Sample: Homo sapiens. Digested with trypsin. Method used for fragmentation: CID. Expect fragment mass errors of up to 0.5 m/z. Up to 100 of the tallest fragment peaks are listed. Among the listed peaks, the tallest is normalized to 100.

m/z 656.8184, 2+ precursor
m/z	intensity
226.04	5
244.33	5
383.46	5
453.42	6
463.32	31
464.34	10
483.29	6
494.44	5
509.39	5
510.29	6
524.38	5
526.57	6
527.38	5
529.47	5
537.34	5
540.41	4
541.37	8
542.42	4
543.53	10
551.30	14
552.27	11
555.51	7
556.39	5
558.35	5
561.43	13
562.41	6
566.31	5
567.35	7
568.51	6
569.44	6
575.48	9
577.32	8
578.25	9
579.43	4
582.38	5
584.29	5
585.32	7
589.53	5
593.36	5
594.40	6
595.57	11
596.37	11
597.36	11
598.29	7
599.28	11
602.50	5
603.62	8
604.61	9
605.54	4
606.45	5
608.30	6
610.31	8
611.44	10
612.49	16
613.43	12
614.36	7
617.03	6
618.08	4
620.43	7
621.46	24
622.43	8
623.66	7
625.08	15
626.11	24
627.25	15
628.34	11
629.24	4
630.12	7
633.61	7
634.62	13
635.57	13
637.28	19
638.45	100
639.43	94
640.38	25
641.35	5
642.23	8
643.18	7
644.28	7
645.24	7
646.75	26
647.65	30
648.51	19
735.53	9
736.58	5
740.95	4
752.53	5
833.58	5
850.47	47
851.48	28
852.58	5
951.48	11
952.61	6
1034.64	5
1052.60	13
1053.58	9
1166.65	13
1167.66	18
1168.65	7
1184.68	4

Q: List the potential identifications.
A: RSLGFC(+71.04)DTTNK
How sure: probable

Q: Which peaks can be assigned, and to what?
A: [(244.33, "b2"), (463.32, "y4"), (464.34, "y4 isotope"), (561.43, "b5"), (562.41, "b5 isotope"), (578.25, "y5"), (579.43, "y5 isotope"), (735.53, "b6"), (850.47, "b7"), (851.48, "b7 isotope"), (951.48, "b8"), (952.61, "b8 isotope"), (1034.64, "b9-H2O"), (1052.60, "b9"), (1053.58, "b9 isotope"), (1166.65, "b10")]

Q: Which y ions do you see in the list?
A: y4 and y5.

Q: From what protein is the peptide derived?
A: Complement C1q subcomponent subunit A (C1QA, P02745), residues 185 to 195.

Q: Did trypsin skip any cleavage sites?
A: No cut occurred after R1, so the count is 1.